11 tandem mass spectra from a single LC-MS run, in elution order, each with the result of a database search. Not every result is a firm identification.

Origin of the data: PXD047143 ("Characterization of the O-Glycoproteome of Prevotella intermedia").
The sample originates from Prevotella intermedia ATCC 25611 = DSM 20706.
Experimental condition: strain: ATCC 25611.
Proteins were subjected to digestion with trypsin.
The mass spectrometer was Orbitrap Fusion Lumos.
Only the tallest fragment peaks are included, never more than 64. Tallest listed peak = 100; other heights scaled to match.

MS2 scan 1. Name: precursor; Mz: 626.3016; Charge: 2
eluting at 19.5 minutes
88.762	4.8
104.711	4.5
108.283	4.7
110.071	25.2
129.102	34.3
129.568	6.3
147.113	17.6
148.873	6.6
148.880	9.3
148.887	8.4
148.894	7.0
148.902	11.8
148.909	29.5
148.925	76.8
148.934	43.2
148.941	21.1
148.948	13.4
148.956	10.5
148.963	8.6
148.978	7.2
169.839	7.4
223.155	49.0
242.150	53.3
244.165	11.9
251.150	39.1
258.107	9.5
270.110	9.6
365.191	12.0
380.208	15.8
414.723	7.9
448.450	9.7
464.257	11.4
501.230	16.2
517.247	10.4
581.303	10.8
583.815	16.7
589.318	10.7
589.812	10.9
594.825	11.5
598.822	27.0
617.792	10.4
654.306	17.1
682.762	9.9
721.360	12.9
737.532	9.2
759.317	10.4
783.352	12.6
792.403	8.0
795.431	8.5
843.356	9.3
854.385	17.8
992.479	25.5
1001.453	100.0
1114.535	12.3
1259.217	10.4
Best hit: HIFAEHGGNGGR
Conf.: secure, 99%
Competing matches: -
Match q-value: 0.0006 | Neutral mass: 1250.589 Da
Peak assignments: 110.071 imm H, 223.155 a2, 251.150 b2, 380.208 b3-H2O, 501.230 y10++, 517.247 y6, 617.792 parent-NH3++, 654.306 y7, 783.352 y8, 854.385 y9, 1001.453 y10, 1114.535 y11

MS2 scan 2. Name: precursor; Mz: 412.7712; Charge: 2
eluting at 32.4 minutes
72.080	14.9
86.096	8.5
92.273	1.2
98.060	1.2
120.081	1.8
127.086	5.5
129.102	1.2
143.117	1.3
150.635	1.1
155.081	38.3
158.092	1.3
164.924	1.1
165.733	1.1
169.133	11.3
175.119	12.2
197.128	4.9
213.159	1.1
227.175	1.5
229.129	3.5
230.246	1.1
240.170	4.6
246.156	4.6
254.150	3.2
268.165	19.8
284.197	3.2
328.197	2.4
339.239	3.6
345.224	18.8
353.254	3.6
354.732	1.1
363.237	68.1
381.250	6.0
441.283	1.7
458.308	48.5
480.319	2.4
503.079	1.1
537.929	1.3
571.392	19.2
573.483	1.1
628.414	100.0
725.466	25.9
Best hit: GPVILVAR
Conf.: secure, 99%
Competing matches: -
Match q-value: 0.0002 | Neutral mass: 823.528 Da
Peak assignments: 72.080 imm V, 86.096 imm L/I, 127.086 a2, 155.081 b2, 158.092 y1-NH3, 169.133 internal-PV-CO, 175.119 y1, 197.128 internal-PV, 213.159 internal-VI, 227.175 internal-IL, 229.129 y2-NH3, 246.156 y2, 254.150 b3, 284.197 internal-LVA, 328.197 y3-NH3, 345.224 y3, 441.283 y4-NH3, 458.308 y4, 480.319 b5, 571.392 y5

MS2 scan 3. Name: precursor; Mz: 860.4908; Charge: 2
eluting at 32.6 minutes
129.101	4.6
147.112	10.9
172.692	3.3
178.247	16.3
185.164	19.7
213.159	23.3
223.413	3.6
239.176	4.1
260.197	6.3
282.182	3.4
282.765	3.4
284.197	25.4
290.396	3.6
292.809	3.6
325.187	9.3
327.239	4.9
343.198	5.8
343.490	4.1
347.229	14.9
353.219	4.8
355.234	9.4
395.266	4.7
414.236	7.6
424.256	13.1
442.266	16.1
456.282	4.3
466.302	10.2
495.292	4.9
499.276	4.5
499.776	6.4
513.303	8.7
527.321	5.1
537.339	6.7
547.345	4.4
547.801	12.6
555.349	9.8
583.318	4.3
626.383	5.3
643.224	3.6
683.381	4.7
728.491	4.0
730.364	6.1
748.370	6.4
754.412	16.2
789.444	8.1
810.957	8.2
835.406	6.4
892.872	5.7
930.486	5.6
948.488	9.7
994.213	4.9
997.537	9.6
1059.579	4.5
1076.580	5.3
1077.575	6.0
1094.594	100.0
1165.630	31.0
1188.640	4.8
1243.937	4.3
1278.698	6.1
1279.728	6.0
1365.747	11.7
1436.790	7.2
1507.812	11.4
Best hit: VIAASLAPHAQNTVSLK
Conf.: secure, 99%
Competing matches: -
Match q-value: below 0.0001 | Neutral mass: 1718.967 Da
Peak assignments: 129.101 y1-H2O, 147.112 y1, 185.164 a2, 213.159 b2, 260.197 y2, 282.182 internal-LAP, 284.197 b3, 327.239 a4, 343.198 internal-IAAS, 347.229 y3, 355.234 b4, 424.256 b5-H2O, 442.266 b5, 499.276 y9++, 537.339 b6-H2O, 547.345 y5, 547.801 y10++, 555.349 b6, 583.318 y11++, 626.383 b7, 683.381 y13++, 754.412 y15++, 789.444 y7, 810.957 y16++, 997.537 y9, 1059.579 b11, 1076.580 y10-H2O, 1077.575 y10-NH3, 1094.594 y10, 1165.630 y11, 1365.747 y13, 1436.790 y14, 1507.812 y15

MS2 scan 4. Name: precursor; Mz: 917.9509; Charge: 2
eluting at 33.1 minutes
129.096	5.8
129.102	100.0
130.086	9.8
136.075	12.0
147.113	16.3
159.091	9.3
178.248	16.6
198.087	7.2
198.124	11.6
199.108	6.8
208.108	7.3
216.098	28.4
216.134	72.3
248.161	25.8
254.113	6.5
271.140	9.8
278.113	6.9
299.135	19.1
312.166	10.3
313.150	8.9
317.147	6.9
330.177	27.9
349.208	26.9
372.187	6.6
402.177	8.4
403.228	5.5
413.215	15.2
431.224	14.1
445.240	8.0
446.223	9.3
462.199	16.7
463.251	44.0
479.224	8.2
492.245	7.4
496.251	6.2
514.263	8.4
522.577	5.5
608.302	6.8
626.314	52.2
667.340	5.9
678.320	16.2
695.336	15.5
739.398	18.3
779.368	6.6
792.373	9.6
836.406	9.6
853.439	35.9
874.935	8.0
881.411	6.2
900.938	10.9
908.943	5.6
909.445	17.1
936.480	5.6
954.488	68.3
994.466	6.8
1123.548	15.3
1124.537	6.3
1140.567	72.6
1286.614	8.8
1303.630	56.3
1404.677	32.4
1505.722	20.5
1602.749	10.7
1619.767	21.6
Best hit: SKNTTYWTNLYNTTK
Conf.: secure, 99%
Competing matches: -
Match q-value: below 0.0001 | Neutral mass: 1833.887 Da
Peak assignments: 129.102 y1-H2O, 130.086 y1-NH3, 136.075 imm Y, 147.113 y1, 159.091 imm W, 198.087 internal-NT-H2O, 198.124 b2-H2O, 199.108 b2-NH3, 216.098 internal-NT, 216.134 b2, 248.161 y2, 278.113 internal-YN, 299.135 internal-NTT-H2O, 312.166 b3-H2O, 313.150 b3-NH3, 317.147 internal-NTT, 330.177 b3, 349.208 y3, 402.177 internal-WTN, 403.228 a4, 413.215 b4-H2O, 431.224 b4, 445.240 y4-H2O, 446.223 y4-NH3, 463.251 y4, 492.245 internal-TNLY, 514.263 b5-H2O, 608.302 y5-H2O, 626.314 y5, 667.340 a6, 695.336 b6, 739.398 y6, 836.406 y7-NH3, 853.439 y7, 881.411 b7, 908.943 parent-H2O++, 909.445 parent-NH3++, 936.480 y8-H2O, 954.488 y8, 1123.548 y9-NH3, 1140.567 y9, 1286.614 y10-NH3, 1303.630 y10, 1404.677 y11, 1505.722 y12, 1602.749 y13-NH3, 1619.767 y13

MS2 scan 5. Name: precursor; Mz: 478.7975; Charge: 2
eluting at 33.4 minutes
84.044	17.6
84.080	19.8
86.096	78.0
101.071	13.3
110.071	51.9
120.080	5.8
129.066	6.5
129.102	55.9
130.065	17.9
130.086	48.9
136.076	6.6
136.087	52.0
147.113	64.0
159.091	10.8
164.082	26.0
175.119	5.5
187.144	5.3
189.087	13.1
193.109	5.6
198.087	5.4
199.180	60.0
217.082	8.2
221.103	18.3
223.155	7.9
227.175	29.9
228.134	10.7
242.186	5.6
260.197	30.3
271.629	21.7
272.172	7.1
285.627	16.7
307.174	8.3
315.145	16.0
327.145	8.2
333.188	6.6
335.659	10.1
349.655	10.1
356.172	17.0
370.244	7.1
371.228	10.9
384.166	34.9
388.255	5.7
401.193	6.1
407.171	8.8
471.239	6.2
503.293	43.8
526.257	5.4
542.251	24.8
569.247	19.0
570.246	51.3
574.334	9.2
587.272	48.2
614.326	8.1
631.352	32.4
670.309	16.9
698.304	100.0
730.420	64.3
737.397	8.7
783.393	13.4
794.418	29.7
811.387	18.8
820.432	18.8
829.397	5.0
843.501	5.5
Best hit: LIVQGITGR
Conf.: secure, 99%
Competing matches: -
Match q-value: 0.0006 | Neutral mass: 955.580 Da
Peak assignments: 84.044 imm Q-NH3, 86.096 imm L/I, 101.071 imm Q, 175.119 y1, 199.180 a2, 227.175 b2, 307.174 y6-H2O++, 333.188 y3, 503.293 y5, 614.326 y6-NH3, 631.352 y6, 730.420 y7, 843.501 y8

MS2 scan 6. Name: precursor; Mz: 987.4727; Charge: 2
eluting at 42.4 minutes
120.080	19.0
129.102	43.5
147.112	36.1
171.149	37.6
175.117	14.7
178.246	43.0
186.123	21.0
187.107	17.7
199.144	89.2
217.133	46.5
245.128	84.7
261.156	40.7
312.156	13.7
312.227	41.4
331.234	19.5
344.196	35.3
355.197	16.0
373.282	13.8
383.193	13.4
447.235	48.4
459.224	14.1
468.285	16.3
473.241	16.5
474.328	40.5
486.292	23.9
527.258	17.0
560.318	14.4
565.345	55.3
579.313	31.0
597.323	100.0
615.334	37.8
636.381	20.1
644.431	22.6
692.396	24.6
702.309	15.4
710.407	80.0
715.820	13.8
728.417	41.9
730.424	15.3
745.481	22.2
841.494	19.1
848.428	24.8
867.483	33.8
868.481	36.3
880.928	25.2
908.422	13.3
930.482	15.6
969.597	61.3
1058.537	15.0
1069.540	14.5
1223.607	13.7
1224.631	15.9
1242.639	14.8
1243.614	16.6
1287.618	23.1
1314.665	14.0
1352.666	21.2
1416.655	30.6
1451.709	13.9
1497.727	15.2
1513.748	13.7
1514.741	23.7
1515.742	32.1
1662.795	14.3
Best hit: DVPFVENDQFM[Oxidation]APHIAK
Conf.: secure, 99%
Competing matches: -
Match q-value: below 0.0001 | Neutral mass: 1972.931 Da
Peak assignments: 120.080 imm F, 129.102 y1-H2O, 147.112 y1, 187.107 a2, 312.156 b3, 331.234 y3, 459.224 b4, 565.345 y5, 636.381 y6, 930.482 y8, 1058.537 y9, 1287.618 y11, 1352.666 y12-CH4SO, 1416.655 y12, 1497.727 y13-H2O, 1515.742 y13, 1662.795 y14

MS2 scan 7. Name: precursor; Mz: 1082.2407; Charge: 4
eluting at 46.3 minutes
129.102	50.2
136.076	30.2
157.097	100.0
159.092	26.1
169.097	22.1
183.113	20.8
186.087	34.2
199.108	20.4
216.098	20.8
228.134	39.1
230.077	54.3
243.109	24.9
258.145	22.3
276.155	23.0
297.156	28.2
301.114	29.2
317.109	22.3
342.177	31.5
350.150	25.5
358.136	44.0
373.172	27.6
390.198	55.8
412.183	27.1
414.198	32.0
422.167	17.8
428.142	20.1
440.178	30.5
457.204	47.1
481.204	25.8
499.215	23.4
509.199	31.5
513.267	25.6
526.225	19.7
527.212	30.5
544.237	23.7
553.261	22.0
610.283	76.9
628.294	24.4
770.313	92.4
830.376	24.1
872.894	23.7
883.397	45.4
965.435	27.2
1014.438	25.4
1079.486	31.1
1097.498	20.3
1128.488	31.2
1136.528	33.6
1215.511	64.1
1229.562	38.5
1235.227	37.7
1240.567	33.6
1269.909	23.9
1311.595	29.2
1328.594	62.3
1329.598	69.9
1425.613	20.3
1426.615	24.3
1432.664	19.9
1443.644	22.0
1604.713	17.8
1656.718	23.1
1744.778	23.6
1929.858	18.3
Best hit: VGANDSPTSQVDNDNKYWITQGQAM[Oxidation]FNLSNMLC[Carbamidomethyl]GYNEK
Conf.: probable, 90%
Competing matches: -
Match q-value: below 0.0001 | Neutral mass: 4324.934 Da
Peak assignments: 129.102 a2, 136.076 imm Y, 157.097 b2, 159.092 imm W, 186.087 internal-AN, 199.108 internal-PT, 216.098 internal-SQ, 228.134 b3, 230.077 internal-ND, 243.109 internal-GAN, 258.145 y2-H2O, 276.155 y2, 301.114 internal-AND, 317.109 internal-NDS, 342.177 b4, 350.150 internal-YW, 358.136 internal-GAND, 373.172 y3-NH3, 390.198 y3, 414.198 internal-PTSQ, 440.178 b5-NH3, 457.204 b5, 499.215 y8-NH3++, 513.267 internal-PTSQV, 526.225 b6-H2O, 527.212 b6-NH3, 544.237 b6, 553.261 y4, 610.283 y5, 628.294 internal-PTSQVD, 770.313 y6, 883.397 y7, 1014.438 y8, 1128.488 y9, 1215.511 y10, 1328.594 y11, 1329.598 y11 13C, 1425.613 y12-NH3, 1426.615 y12-NH3 13C

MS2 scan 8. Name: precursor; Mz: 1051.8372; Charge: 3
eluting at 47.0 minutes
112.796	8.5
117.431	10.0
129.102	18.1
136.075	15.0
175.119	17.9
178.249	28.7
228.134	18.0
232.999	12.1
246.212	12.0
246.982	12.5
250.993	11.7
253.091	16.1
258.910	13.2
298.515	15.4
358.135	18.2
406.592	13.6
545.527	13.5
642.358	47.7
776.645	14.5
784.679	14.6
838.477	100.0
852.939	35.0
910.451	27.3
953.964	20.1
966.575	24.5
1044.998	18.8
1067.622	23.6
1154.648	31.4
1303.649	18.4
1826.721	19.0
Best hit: INQDWDYLQASDNFSAMSTKPVPVGVDR
Conf.: probable, 90%
Competing matches: -
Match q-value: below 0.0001 | Neutral mass: 3152.490 Da
Peak assignments: 136.075 imm Y, 175.119 y1, 228.134 b2, 358.135 internal-NQD, 642.358 y6, 838.477 y8, 852.939 y16++, 910.451 y17++, 953.964 y18++, 966.575 y9, 1044.998 y20-NH3++, 1067.622 y10, 1154.648 y11

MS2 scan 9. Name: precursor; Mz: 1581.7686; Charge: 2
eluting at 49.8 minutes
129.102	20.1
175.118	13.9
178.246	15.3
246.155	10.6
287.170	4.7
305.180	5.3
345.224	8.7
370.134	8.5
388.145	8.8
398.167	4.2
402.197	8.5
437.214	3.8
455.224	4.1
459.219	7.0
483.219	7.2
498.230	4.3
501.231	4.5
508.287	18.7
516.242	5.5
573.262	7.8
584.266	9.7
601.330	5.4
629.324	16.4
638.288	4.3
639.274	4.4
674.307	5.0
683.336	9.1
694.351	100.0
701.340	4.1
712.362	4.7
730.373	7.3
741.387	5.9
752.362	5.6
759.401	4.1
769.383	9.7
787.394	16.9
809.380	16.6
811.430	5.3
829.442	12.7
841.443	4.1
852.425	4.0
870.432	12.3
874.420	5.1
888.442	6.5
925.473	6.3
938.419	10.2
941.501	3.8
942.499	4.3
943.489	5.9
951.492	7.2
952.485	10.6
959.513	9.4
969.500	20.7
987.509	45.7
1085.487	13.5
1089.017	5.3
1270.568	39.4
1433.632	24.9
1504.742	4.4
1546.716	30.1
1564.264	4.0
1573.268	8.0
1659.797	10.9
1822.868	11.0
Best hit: GTKNGNTITVPAGQYILYGQFEDGEYGIR via the M+1 peak
Conf.: probable, 90%
Competing matches: -
Neutral mass: 3161.523 Da (M+1 peak)
Peak assignments: 175.118 y1, 287.170 b3, 345.224 y3, 508.287 y4, 694.351 y6, 769.383 b8-NH3, 809.380 y7, 870.432 b9-NH3, 938.419 y8, 969.500 b10-NH3, 1085.487 y9, 1270.568 y11, 1433.632 y12, 1546.716 y13, 1659.797 y14, 1822.868 y15

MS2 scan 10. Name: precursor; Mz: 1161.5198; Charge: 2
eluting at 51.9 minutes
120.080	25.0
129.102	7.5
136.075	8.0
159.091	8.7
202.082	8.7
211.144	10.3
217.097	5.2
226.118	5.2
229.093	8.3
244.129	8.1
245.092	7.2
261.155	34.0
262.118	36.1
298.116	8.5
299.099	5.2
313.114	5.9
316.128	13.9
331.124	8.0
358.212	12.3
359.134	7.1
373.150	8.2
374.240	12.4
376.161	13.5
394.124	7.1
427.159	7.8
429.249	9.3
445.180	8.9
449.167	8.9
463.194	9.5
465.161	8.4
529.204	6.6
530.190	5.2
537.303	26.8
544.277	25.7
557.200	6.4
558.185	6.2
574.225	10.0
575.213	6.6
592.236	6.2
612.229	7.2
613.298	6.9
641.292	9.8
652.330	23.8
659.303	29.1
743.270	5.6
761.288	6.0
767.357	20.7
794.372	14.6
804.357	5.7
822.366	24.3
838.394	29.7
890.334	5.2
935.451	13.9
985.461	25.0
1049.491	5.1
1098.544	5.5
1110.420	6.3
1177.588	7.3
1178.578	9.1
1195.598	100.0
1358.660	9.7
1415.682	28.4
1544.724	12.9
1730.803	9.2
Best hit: FNNSEWEGYPLFADDYINK
Conf.: secure, 99%
Competing matches: -
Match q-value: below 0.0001 | Neutral mass: 2321.025 Da
Peak assignments: 120.080 imm F, 129.102 y1-H2O, 136.075 imm Y, 159.091 imm W, 202.082 internal-NS, 211.144 internal-PL, 229.093 internal-NN, 244.129 y2-NH3, 245.092 b2-NH3, 261.155 y2, 262.118 b2, 298.116 internal-EW-H2O, 313.114 internal-NSE-H2O, 316.128 internal-EW, 331.124 internal-NSE, 358.212 internal-PLF, 359.134 b3-NH3, 373.150 internal-WEG, 374.240 y3, 376.161 b3, 394.124 internal-DDY, 429.249 internal-PLFA, 445.180 b4-H2O, 449.167 internal-FADD, 463.194 b4, 465.161 internal-ADDY, 537.303 y4, 544.277 internal-PLFAD, 574.225 b5-H2O, 575.213 b5-NH3, 592.236 b5, 652.330 y5, 659.303 internal-PLFADD, 761.288 b6-NH3, 767.357 y6, 838.394 y7, 890.334 b7-NH3, 985.461 y8, 1098.544 y9, 1110.420 b9-NH3, 1177.588 y10-H2O, 1178.578 y10-NH3, 1195.598 y10, 1358.660 y11, 1415.682 y12, 1544.724 y13, 1730.803 y14

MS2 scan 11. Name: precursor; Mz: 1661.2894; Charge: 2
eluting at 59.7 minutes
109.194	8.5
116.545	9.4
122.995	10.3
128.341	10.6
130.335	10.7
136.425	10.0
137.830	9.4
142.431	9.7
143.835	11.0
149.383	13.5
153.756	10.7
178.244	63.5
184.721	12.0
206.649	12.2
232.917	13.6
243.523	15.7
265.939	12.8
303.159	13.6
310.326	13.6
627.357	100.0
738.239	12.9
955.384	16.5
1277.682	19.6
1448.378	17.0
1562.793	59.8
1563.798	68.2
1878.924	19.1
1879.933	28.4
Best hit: DNEGNDVINMLEVNTTPGMTTTSFIPQQVR
Conf.: uncertain, 60%
Competing matches: something else [uncertain, 40%]
Neutral mass: 3320.564 Da
Peak assignments: 627.357 y5, 1277.682 y11, 1562.793 y14, 1563.798 y14 13C, 1878.924 y17, 1879.933 y17 13C